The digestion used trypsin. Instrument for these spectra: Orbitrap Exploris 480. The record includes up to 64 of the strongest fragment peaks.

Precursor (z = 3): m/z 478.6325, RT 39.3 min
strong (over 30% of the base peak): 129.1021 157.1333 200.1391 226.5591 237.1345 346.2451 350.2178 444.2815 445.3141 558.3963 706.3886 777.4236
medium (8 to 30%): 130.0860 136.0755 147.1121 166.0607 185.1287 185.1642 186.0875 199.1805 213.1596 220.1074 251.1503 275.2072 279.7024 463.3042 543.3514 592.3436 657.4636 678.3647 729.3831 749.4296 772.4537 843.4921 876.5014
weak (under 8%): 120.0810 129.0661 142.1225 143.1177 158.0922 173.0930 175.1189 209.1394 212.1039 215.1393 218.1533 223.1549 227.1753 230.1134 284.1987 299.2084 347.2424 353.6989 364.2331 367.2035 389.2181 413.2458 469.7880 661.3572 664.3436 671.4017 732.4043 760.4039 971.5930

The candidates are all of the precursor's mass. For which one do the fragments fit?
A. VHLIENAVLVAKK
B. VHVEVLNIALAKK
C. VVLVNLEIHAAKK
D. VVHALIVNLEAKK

A. Matching the b and y ions to the spectrum gives 17 for A, 4 for B, 3 for C and 3 for D.

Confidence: 0.99
What each peak is: 129.1021 is y1-H2O, 130.0860 is y1-NH3, 147.1121 is y1, 158.0922 is int NA-CO, 185.1642 is int VL-CO, 186.0875 is int NA, 199.1805 is int LI-CO, 200.1391 is int AK, 209.1394 is a2, 213.1596 is int VL, 223.1549 is int HL-CO, 227.1753 is int LI, 237.1345 is b2, 251.1503 is int HL, 275.2072 is y2, 279.7024 is y5²⁺, 284.1987 is int AVL, 299.2084 is int VAK, 346.2451 is y3, 350.2178 is b3, 353.6989 is b6²⁺, 364.2331 is int HLI, 389.2181 is b7²⁺, 445.3141 is y4, 463.3042 is b4, 558.3963 is y5, 592.3436 is b5, 657.4636 is y6, 706.3886 is b6, 749.4296 is a7, 760.4039 is b7-NH3, 777.4236 is b7, 876.5014 is b8, 971.5930 is y9
Probable second peptide in the scan: LATQVPSIK (2+), giving 185.1287 is b2, 444.2815 is y4, 543.3514 is y5, 772.4537 is y7, 843.4921 is y8